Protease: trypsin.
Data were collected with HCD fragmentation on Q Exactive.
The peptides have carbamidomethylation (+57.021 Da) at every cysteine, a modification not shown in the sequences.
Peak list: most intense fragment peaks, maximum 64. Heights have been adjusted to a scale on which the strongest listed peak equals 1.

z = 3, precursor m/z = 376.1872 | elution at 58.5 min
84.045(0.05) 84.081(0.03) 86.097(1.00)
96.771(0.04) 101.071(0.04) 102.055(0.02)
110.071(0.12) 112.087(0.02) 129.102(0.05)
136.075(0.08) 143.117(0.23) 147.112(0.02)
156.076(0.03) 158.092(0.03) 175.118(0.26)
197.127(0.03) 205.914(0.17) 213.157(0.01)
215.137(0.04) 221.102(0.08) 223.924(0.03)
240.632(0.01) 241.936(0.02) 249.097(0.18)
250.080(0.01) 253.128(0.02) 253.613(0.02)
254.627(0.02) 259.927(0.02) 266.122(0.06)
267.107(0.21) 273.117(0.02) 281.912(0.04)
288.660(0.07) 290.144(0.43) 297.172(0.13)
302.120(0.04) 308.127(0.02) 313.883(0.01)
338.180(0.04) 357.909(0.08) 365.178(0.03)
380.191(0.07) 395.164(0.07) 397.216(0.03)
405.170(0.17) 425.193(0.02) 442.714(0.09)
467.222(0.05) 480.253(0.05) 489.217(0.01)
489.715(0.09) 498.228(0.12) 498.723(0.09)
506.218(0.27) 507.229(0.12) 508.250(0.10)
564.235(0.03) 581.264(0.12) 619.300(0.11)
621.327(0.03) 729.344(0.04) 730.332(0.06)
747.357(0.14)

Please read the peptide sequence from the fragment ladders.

The 3+ precursor at m/z 376.1872 corresponds to a neutral mass of 1125.540 Da.

Series: y; read from: C-terminus; start: water plus a proton (19.018):
y1 175.118: +156.100 = R
y2 290.144: +115.026 = D
y3 405.170: +115.026 = D
y4 506.218: +101.048 = T
y5 619.300: +113.082 = L/I
y6 747.357: +128.057 = Q
From the end of the y ladder to the whole peptide (MH+): 379.19 = a gap of unknown composition

b series, read from the N-terminus, beginning at a proton (1.007):
b 380.191: +379.184 = a gap of unknown composition
b 508.250: +128.059 = Q
b 621.327: +113.077 = L/I

That gives [379.184]QLTDDR; these steps do not settle the rest. Any L could be I.

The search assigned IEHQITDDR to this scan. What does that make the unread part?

379.184: IEH, 379.186 by calculation
The peptide's calculated mass is 1125.541 Da.

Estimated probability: 0.99
Peak identities:
  84.045 imm E-H2O
  86.097 imm L/I
  101.071 imm Q
  102.055 imm E
  110.071 imm H
  112.087 imm R-NH3
  158.092 y1-NH3
  175.118 y1
  215.137 a2
  249.097 int(EH-H2O)
  253.613 y4++
  254.627 b4++
  266.122 int(HQ)
  267.107 int(EH)
  273.117 y2-NH3
  290.144 y2
  365.178 y6-H2O++
  380.191 b3
  395.164 int(EHQ)
  405.170 y3
  442.714 y7++
  480.253 a4
  498.228 y8-H2O++
  498.723 y8-NH3++
  506.218 y4
  507.229 y8++
  508.250 b4
  619.300 y5
  621.327 b5
  729.344 y6-H2O
  730.332 y6-NH3
  747.357 y6